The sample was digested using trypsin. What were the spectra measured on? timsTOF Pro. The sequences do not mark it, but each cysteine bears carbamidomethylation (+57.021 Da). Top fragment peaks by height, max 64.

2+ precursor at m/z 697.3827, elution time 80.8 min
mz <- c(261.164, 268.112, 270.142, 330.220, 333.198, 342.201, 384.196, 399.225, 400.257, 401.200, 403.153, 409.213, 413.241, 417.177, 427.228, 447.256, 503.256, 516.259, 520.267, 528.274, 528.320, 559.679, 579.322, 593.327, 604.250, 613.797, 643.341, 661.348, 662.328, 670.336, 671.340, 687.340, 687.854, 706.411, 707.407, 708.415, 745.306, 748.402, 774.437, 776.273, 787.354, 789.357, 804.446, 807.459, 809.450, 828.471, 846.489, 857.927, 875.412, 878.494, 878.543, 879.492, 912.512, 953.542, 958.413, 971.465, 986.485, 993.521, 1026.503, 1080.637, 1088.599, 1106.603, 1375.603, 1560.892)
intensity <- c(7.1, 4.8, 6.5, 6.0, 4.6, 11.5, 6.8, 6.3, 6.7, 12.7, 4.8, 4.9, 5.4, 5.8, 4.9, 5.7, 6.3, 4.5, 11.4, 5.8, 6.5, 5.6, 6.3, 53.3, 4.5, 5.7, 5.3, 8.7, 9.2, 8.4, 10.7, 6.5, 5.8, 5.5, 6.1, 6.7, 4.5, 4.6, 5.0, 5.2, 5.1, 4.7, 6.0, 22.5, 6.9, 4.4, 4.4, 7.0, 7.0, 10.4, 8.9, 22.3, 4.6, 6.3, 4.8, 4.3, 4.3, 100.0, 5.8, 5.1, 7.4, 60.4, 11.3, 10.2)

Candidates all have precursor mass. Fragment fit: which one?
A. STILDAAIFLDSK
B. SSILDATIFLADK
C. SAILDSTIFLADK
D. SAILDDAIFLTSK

Choose B, SSILDATIFLADK. Matches among the b and y ions: 0 for A, 7 for B, 3 for C and 1 for D.

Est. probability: 99%
Ions assigned: 993.521 -> y9+; 1106.603 -> y10+; 593.327 -> y5+; 807.459 -> y7+; 401.200 -> int. LDAT; 342.201 -> int. ILD; 878.494 -> y8+; 670.336 -> b7-H2O+; 1088.599 -> y10-H2O+; 270.142 -> b3-H2O+; 706.411 -> y6+; 413.241 -> int. ILDA; 516.259 -> b5+